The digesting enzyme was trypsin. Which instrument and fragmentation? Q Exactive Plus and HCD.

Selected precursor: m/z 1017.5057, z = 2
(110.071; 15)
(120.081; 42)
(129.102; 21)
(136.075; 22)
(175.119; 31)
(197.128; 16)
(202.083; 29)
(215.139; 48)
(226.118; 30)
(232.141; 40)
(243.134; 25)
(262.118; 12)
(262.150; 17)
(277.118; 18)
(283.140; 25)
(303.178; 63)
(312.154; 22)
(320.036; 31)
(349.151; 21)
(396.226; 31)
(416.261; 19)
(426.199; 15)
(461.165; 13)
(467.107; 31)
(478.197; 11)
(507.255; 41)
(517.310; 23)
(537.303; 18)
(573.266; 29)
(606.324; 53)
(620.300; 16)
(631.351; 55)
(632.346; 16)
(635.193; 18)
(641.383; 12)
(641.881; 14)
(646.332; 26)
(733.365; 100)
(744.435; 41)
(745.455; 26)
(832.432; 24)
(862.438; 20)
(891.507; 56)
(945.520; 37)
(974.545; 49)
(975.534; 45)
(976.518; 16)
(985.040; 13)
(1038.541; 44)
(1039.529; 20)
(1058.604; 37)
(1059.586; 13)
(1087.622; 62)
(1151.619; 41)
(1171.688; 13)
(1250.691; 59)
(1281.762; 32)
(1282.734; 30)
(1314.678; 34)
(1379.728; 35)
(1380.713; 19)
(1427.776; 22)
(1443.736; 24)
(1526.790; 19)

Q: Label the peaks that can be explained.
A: 175.12 = y1 +R; 232.14 = y2 +G; 303.18 = y3 +A; 416.26 = y4 +I; 517.31 = y5 +T; 631.35 = y6 +N; 744.44 = y7 +L; 891.51 = y8 +F; 1038.54 = y9 +M[Oxidation]; 1151.62 = y10 +L; 1314.68 = y11 +Y; 1443.74 = y12 +E; 243.13 = b2 +EI; 974.55 = y9-CH4SO; 1087.62 = y10-CH4SO; 1250.69 = y11-CH4SO; 1379.73 = y12-CH4SO; 312.15 = b3-H2O; 426.20 = b4-H2O; 573.27 = b5-H2O; 215.14 = a2; 349.15 = SNF internal; 478.20 = SNFE internal; 120.08 = F immonium; 136.08 = Y immonium

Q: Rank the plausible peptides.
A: EISNFEYLM[Oxidation]FLNTIAGR (near certain, 99%)

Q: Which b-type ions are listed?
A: b2.